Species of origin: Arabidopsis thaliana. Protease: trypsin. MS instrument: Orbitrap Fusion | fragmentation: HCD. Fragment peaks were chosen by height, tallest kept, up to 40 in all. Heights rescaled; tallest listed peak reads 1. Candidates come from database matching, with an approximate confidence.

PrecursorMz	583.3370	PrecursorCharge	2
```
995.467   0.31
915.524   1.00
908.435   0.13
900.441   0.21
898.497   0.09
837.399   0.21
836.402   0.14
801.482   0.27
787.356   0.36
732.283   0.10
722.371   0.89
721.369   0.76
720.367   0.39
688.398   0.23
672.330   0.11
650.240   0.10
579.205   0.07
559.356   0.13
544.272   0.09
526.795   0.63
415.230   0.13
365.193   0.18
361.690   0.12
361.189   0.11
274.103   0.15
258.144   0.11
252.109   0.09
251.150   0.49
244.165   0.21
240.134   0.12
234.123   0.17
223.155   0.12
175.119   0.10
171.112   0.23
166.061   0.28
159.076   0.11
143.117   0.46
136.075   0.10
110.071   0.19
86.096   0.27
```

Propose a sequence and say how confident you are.
IHNIEITLGR
Match confidence: 99%
Alternative assignments: -

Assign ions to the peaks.
* 86.096 = Imm-L/I
* 110.071 = Imm-H
* 175.119 = y1
* 223.155 = a2
* 251.150 = b2
* 365.193 = b3
* 526.795 = y9(2+)
* 559.356 = y5
* 688.398 = y6
* 801.482 = y7
* 898.497 = y8-17
* 915.524 = y8

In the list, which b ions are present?
b2 and b3.

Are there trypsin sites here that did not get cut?
Zero.

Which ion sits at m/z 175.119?
m/z 175.119 is assigned as y1, that is, the last residue (R), charge 1+.

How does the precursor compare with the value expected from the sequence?
Error -1.8 ppm vs. calculated m/z 583.3380.